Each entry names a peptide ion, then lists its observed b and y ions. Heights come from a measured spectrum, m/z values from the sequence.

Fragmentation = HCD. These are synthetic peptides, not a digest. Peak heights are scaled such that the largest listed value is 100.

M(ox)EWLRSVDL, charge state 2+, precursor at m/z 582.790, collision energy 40
(132.102,42) (y1)
(247.129,42) (y2)
(277.085,28) (b2)
(366.679,7) (b5++)
(410.195,3) (b6++)
(463.165,24) (b3)
(589.330,70) (y5)
(702.414,86) (y6)
(732.350,8) (b5)
(819.382,12) (b6)
(888.494,100) (y7)
(1017.536,26) (y8)
(1033.477,6) (b8)

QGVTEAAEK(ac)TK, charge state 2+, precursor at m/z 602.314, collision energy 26
(147.113,6) (y1)
(186.087,20) (b2)
(248.160,11) (y2)
(285.156,50) (b3)
(386.203,5) (b4)
(418.266,16) (y3)
(460.240,17) (y8++)
(509.774,4) (y9++)
(515.246,4) (b5)
(547.309,26) (y4)
(586.283,2) (b6)
(618.346,55) (y5)
(657.320,2) (b7)
(689.383,100) (y6)
(786.363,2) (b8)
(818.425,54) (y7)
(919.473,97) (y8)
(956.468,1) (b9)
(1018.542,17) (y9)
(1057.516,2) (b10)
(1075.563,13) (y10)

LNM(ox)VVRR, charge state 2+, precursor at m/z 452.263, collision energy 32
(175.119,100) (y1)
(228.134,28) (b2)
(365.207,6) (b6++)
(375.170,6) (b3)
(395.721,13) (y6++)
(430.288,8) (y3)
(529.357,11) (y4)
(676.392,13) (y5)
(729.408,7) (b6)

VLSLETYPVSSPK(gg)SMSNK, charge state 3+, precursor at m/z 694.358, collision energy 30
(147.113,6) (y1)
(213.160,57) (b2)
(261.156,6) (y2)
(300.192,20) (b3)
(348.188,8) (y3)
(453.229,27) (y7++)
(479.228,5) (y4)
(496.745,7) (y8++)
(540.261,5) (y9++)
(566.260,22) (y5)
(638.322,88) (y11++)
(719.853,25) (y12++)
(770.377,8) (y13++)
(806.429,4) (b7)
(808.398,5) (y6)
(834.898,10) (y14++)
(891.441,4) (y15++)
(903.482,2) (b8)
(905.451,48) (y7)
(934.957,8) (y16++)
(992.483,26) (y8)
(1079.515,54) (y9)
(1178.583,10) (y10)
(1275.636,100) (y11)
(1438.699,5) (y12)

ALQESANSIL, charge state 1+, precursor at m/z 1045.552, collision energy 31
(185.128,53) (b2)
(313.187,93) (b3)
(442.230,100) (b4)
(529.262,70) (b5)
(600.299,69) (b6)
(714.342,36) (b7)
(801.374,81) (b8)

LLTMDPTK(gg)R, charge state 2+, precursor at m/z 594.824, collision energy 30
(175.119,7) (y1)
(227.175,33) (b2)
(308.182,7) (y4++)
(328.223,17) (b3)
(365.696,3) (y5++)
(417.257,2) (y2)
(431.216,4) (y6++)
(481.740,10) (y7++)
(518.305,3) (y3)
(538.282,6) (y8++)
(574.291,3) (b5)
(615.357,100) (y4)
(730.384,51) (y5)
(861.425,34) (y6)
(962.472,84) (y7)
(1075.556,6) (y8)

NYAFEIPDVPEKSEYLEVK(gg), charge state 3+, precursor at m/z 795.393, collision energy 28
(261.156,97) (y1)
(278.114,100) (b2)
(349.151,89) (b3)
(360.224,60) (y2)
(489.267,14) (y3)
(496.219,5) (b4)
(555.295,2) (y8++)
(602.351,7) (y4)
(625.262,12) (b5)
(668.343,11) (y10++)
(702.346,3) (b12++)
(717.877,12) (y11++)
(738.346,7) (b6)
(765.414,7) (y5)
(823.917,79) (y13++)
(880.459,20) (y14++)
(944.981,12) (y15++)
(981.489,4) (y7)
(1018.515,22) (y16++)
(1054.033,23) (y17++)
(1238.626,2) (y9)
(1335.679,41) (y10)
(1434.747,6) (y11)
(1549.774,2) (y12)
(1646.827,28) (y13)